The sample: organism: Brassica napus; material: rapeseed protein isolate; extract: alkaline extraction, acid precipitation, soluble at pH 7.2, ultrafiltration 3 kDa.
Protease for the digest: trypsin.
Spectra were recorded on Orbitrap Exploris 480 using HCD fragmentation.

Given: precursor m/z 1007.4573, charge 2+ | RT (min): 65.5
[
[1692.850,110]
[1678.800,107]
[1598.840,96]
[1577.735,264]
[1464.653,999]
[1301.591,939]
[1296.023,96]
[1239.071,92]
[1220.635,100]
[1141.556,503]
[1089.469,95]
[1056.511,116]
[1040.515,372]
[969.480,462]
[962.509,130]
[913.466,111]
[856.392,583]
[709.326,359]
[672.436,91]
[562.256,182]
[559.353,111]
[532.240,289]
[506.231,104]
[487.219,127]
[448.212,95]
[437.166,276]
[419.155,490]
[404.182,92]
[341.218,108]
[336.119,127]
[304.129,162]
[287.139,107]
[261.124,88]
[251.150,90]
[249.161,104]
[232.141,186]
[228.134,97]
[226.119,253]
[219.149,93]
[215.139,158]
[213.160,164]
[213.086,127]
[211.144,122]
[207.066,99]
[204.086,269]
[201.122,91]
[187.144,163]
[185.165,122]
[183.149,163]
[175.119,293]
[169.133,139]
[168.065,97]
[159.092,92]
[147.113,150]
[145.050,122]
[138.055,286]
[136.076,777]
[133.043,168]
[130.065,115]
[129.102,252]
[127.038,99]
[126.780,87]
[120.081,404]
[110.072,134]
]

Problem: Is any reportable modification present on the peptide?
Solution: Yes, it has carbamidomethylation on C7.

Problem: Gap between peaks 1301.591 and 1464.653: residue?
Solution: The spacing of 163.062 matches tyrosine (Y), whose residue mass is 163.063.

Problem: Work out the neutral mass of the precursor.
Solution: 2012.900 Da, obtained as 2 × (m/z − 1.00728).

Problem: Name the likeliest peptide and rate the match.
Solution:
1) DGYTLYC(+57.02)TALFFNSEGR (confidence 0.99)

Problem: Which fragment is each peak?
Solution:
* 175.119 = y1 +R
* 232.141 = y2 +G
* 448.212 = y4 +SE
* 562.256 = y5 +N
* 709.326 = y6 +F
* 856.392 = y7 +F
* 969.480 = y8 +L
* 1040.515 = y9 +A
* 1141.556 = y10 +T
* 1301.591 = y11 +C(+57.02)
* 1464.653 = y12 +Y
* 1577.735 = y13 +L
* 1678.800 = y14 +T
* 336.119 = b3 +DGY
* 437.166 = b4 +T
* 419.155 = b4-H2O
* 532.240 = b5-H2O
* 187.144 = internal TL-CO
* 215.139 = internal TL
* 120.081 = immonium F
* 133.043 = immonium C(cam)
* 136.076 = immonium Y

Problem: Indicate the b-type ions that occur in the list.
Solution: b3 and b4.

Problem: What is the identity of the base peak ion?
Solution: The peak at m/z 1464.653 is assigned to y12, which represents the last 12 residues (YCTALFFNSEGR), charge 1+.

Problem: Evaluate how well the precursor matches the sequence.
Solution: Calculation gives m/z 1007.4542, hence an error of +3.1 ppm.